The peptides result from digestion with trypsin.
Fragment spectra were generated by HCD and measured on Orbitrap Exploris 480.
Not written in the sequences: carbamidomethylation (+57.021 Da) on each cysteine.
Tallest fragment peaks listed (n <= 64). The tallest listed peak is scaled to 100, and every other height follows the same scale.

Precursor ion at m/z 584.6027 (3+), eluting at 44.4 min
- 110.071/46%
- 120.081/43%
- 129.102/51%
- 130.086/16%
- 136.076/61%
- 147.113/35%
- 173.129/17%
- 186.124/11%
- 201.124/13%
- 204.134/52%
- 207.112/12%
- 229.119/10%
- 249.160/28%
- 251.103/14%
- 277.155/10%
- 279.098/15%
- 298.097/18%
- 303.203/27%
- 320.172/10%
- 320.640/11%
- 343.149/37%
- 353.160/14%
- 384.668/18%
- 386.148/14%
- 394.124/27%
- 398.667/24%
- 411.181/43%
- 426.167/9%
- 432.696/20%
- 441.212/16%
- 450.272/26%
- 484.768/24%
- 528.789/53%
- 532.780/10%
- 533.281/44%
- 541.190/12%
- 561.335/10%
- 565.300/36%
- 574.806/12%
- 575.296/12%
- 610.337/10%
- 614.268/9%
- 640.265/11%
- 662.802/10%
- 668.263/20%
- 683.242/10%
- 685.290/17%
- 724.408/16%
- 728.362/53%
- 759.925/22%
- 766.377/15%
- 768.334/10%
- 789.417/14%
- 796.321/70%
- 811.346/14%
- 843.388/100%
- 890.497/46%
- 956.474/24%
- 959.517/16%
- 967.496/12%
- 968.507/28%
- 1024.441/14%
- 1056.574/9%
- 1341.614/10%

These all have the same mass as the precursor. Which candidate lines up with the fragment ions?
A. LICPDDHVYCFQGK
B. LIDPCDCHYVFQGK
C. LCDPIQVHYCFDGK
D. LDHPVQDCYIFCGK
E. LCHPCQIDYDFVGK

E, that is, LCHPCQIDYDFVGK.

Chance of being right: 99%
Peak assignments:
  110.071 imm H
  120.081 imm F
  129.102 y1-H2O+
  130.086 y1-NH3+
  136.076 imm Y
  147.113 y1+
  186.124 y2-H2O+
  201.124 ID-CO internal
  204.134 y2+
  229.119 ID internal
  251.103 DY-CO internal
  279.098 DY internal
  298.097 CH internal
  303.203 y3+
  386.148 PCQ internal
  394.124 DYD internal
  398.667 b6++
  411.181 b3+
  426.167 YDF internal
  450.272 y4+
  541.190 DYDF internal
  565.300 y5+
  614.268 y10-NH3++
  640.265 a5+
  662.802 y11-NH3++
  668.263 b5+
  728.362 y6+
  768.334 a6+
  796.321 b6+
  811.346 y13-NH3++
  843.388 y7+
  956.474 y8+
  1024.441 b8+
  1341.614 y11+